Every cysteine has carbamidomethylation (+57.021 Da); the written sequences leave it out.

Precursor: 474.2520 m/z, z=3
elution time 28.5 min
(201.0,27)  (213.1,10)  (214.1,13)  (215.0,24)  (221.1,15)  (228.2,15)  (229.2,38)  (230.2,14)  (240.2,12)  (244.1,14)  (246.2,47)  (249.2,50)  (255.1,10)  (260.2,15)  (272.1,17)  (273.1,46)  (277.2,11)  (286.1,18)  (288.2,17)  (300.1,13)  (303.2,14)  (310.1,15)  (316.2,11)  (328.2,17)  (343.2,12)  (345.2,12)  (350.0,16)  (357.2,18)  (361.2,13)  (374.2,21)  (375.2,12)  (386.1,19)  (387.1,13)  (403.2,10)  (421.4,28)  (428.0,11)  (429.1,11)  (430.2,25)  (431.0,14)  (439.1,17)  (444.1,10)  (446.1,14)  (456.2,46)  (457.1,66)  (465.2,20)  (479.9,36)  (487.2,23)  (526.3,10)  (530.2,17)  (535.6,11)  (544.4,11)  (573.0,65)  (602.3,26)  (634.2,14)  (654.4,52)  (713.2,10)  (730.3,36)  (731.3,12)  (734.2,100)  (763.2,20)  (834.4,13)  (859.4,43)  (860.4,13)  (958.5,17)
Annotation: 303.2 -> y2 +KR, 374.2 -> y3 +A, 487.2 -> y4 +L, 602.3 -> y5 +D, 730.3 -> y6 +Q, 859.4 -> y7 +E, 430.2 -> y7^2+, 958.5 -> y8 +V, 479.9 -> y8^2+, 544.4 -> y9^2+ +E, 573.0 -> y10^2+ +G, 654.4 -> y11^2+ +Y, 286.1 -> y2-NH3, 249.2 -> a2, 244.1 -> y4^2+ or y6^3+, 731.3 -> y6 iso1, 860.4 -> y7 iso1
Suggested sequence: IYGEVEQDLAKR
Probability correct: 99%
PTMs: none
Chemical formula: C62H101N17O21
Calculated monoisotopic mass: 1419.7358 Da
Precursor mass error: -1.1 ppm
Backbone bonds with an ion: 10 of 11
Measured neutral mass: 1419.734 Da
Order not fixed by the main ion series: K11-R12

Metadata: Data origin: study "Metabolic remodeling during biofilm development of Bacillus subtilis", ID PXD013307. Sample species: Bacillus subtilis subsp. subtilis NCIB 3610 = ATCC 6051 = DSM 10. Conditions of this sample: strain: NCIB 3610; material: pellicle biofilm cells; time: 28 h. Digest: trypsin. Fragmentation technique: HCD. MS2 resolution: low (0.5 m/z tolerance).